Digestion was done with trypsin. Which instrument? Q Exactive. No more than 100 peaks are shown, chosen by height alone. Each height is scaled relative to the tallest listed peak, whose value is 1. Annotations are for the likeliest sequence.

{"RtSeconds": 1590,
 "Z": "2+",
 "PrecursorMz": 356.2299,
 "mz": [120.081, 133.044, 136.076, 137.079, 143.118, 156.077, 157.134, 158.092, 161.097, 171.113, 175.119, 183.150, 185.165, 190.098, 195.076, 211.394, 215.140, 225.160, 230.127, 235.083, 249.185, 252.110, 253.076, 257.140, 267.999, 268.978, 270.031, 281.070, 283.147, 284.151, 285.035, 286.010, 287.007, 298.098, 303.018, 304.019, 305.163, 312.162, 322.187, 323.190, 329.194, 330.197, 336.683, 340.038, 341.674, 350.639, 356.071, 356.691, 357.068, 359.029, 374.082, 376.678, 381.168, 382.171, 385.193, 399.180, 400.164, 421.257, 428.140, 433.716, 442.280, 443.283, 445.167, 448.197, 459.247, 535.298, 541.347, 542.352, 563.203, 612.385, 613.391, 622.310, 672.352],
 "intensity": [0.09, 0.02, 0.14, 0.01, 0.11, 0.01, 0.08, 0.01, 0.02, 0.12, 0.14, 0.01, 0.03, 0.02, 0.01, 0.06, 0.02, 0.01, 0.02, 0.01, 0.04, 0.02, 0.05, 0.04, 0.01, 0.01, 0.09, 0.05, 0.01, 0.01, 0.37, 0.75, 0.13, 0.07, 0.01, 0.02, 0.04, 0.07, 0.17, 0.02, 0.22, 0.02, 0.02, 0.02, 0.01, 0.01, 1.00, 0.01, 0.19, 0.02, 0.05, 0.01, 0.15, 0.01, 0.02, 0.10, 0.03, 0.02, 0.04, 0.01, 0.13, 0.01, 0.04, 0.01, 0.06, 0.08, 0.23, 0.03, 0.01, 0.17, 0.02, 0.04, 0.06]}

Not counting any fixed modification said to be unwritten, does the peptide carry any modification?
No, there is none to report.

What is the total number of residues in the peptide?
Residue count: 7.

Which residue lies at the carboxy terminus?
It is arginine (R).

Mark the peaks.
175.119,y1
329.194,y3
442.280,y4
541.347,y5
612.385,y6
171.113,b2
158.092,y1-NH3
143.118,a2
330.197,y3 iso1
443.283,y4 iso1
542.352,y5 iso1
613.391,y6 iso1

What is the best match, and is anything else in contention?
VAVIPGR (almost certain, 99%)

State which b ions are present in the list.
b2.

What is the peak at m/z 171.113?
The m/z 171.113 peak is b2, meaning the first 2 residues (VA), charge 1+.

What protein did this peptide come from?
DNA translocase FtsK (BruAb1_1872, Q57B00), residues 440 to 446.